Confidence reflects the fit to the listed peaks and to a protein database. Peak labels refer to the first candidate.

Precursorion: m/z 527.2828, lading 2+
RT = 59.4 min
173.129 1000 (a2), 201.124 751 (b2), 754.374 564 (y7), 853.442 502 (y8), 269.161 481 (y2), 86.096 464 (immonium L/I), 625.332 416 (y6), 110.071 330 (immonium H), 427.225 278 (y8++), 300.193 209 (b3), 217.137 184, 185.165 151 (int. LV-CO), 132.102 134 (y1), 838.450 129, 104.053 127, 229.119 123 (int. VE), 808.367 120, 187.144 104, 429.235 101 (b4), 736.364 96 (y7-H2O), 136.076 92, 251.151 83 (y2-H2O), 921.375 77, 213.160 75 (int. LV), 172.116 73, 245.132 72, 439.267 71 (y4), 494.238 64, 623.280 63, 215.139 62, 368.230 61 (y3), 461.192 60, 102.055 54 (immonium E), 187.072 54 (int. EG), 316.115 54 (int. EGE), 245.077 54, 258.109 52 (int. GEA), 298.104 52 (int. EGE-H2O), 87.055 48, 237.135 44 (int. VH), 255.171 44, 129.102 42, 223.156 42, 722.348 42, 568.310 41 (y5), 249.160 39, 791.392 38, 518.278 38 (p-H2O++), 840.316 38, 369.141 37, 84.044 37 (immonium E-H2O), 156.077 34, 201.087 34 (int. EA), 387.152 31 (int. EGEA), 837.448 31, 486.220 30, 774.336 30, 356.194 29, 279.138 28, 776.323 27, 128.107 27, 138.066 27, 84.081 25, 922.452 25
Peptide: SLVEGEAVHL (confidence 99%)
Formula: C46H76N12O16 | Precursor error: +0.8 ppm | Explained intensity: 76% | Bonds covered: 8 of 9 | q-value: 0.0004 | Precursor neutral mass: 1052.551 Da | Order not fixed by the main ion series: S1-L2

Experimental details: Origin (species): Homo sapiens. The sample: run type: fraction series; strain: SK-N-MC expressing HLA-A*02:01; material: cells; health: Ewing sarcoma; treatment: interferon gamma; dose: 100 IU/mL; time: 24 h; extract: HLA class I peptides (bb7.2 immunoprecipitation); fraction: 10. The samples were not digested with a protease. Precursors were fragmented using HCD; instrument: Orbitrap Fusion.